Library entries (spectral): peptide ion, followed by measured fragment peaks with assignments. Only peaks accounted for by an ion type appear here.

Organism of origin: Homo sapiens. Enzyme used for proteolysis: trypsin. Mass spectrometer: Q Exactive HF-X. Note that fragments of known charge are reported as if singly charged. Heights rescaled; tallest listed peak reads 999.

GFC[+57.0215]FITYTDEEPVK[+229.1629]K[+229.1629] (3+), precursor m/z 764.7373
120.081; 452 (Imm-F)
133.043; 836 (Imm-C(cam))
136.076; 149 (Imm-Y)
177.103; 283 (a2)
205.098; 172 (b2)
215.140; 53 (int IT)
217.083; 56 (int TD)
230.171; 490 (whole tag)
233.166; 85 (int FI-CO)
237.124; 182 (int TY-CO)
261.161; 55 (int FI)
265.119; 115 (int TY)
280.112; 414 (int FC[+57.0215]-CO)
308.107; 254 (int FC[+57.0215])
337.134; 64 (a3)
365.129; 487 (b3)
376.277; 225 (y1)
421.189; 133 (int C[+57.0215]FI)
733.536; 148 (y2)
929.658; 999 (y4)
1040.689; 63 (y5-H2O)
1058.701; 187 (y5)
1169.733; 74 (y6-H2O)
1187.744; 352 (y6)
1302.771; 205 (y7)
1403.818; 370 (y8)
1566.883; 264 (y9)
1649.919; 68 (y10-H2O)
1667.931; 376 (y10)
1781.015; 102 (y11)
Match probability: 99%

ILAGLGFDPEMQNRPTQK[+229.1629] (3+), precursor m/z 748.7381
120.081; 78 (Imm-F)
143.118; 43 (int GL-CO)
171.113; 31 (int GL)
185.129; 33 (int LA)
199.108; 41 (int PT)
199.181; 265 (a2)
227.103; 77 (int PE)
227.176; 163 (b2)
230.171; 244 (whole tag)
242.150; 122 (int LAG)
327.240; 68 (a4)
355.235; 56 (b4)
376.277; 105 (y1)
702.436; 120 (y4)
1231.681; 130 (y8)
1360.725; 30 (y9)
1440.752; 71 (y10-NH3)
1457.777; 999 (y10)
1572.805; 59 (y11)
1719.873; 32 (y12)
1776.895; 127 (y13)
Match probability: 99%